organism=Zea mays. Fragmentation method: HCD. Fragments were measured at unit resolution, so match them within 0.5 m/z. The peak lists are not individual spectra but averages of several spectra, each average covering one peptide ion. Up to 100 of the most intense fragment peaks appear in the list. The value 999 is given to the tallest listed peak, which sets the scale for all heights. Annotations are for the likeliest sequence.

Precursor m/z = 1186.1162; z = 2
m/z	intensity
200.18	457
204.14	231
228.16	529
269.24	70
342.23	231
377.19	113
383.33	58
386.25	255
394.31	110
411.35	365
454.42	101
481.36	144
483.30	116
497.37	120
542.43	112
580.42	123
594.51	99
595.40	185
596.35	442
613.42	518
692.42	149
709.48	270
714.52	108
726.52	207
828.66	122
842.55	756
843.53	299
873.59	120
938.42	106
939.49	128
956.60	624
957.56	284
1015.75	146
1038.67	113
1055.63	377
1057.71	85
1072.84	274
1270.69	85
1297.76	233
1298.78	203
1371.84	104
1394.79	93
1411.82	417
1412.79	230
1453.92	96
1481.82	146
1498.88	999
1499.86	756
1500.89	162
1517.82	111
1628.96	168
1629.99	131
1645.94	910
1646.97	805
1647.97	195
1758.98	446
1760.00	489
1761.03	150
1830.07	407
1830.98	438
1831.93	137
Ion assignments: 377.19 is y3; 842.55 is y7; 956.60 is y8; 1055.63 is y9; 1297.76 is y11; 1411.82 is y12; 1498.88 is y13; 1645.94 is y14; 1758.98 is y15; 1830.07 is y16; 1015.75 is y18++; 1072.84 is y19++; 228.16 is b2; 342.23 is b3; 542.43 is b5; 613.42 is b6; 726.52 is b7; 873.59 is b8; 939.49 is y8-NH3; 1038.67 is y9-NH3; 1394.79 is y12-NH3; 1481.82 is y13-NH3; 1628.96 is y14-NH3; 411.35 is b4-H2O; 595.40 is b6-H2O; 596.35 is b6-NH3; 709.48 is b7-NH3; 1057.71 is b10-NH3; 200.18 is a2; 843.53 is y7 iso1; 957.56 is y8 iso1; 1412.79 is y12 iso1; 1499.86 is y13 iso1; 1629.99 is y14-NH3 iso1; 1646.97 is y14 iso1; 1760.00 is y15 iso1; 1830.98 is y16 iso1
ID: NINSLALFSNIEVNPRPDETK
Assignment confidence: 99%
Elemental formula: C103H167N29O35 | Monoisotopic mass: 2370.2179 Da | Intensity explained: 81% | Cleavages seen: 12 of 20 | Order not fixed by the main ion series: N1-I2, S4-L5, I11-E12, P15-D18, E19-K21